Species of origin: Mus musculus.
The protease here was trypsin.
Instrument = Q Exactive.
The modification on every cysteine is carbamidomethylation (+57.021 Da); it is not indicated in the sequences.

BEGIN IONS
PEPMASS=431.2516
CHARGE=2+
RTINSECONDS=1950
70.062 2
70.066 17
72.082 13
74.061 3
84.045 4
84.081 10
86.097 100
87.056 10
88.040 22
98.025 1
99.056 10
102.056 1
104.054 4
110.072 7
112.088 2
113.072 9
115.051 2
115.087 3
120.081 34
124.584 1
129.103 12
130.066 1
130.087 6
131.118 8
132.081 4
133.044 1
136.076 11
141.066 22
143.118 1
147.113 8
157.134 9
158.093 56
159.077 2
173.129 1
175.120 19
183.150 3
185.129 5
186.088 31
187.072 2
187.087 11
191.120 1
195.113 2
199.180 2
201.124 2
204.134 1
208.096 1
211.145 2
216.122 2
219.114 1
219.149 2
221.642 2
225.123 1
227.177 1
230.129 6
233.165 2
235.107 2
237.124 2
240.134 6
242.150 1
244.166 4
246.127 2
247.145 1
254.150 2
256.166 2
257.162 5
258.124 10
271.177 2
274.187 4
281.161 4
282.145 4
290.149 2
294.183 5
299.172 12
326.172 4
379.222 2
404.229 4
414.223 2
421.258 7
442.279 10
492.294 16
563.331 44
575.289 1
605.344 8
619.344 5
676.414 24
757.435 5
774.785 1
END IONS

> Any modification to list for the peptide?
No reportable modification.

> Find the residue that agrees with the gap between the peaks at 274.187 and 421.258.
The match is phenylalanine (F): gap 147.071, residue mass 147.068.

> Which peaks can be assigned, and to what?
y1 = 175.120, y2 = 274.187, y3 = 421.258, y4 = 492.294, y5 = 563.331, y6 = 676.414, b2 = 186.088, b3 = 299.172, y2-NH3 = 257.162, y3-NH3 = 404.229, b3-H2O = 281.161, b3-NH3 = 282.145, a1 = 87.056, a2 = 158.093, a3 = 271.177, internal AL-CO = 157.134, internal AL = 185.129, internal AF-CO = 191.120, internal AF = 219.114, internal FV-CO = 219.149, internal FV = 247.145, internal ALA = 256.166, internal AAF = 290.149, immonium V = 72.082, immonium L/I = 86.097, immonium R-NH3 = 112.088, immonium F = 120.081

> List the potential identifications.
NALAAFVR [almost certain]

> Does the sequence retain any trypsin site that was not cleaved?
Missed sites: 0.

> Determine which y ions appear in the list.
y1, y2, y3, y4, y5 and y6.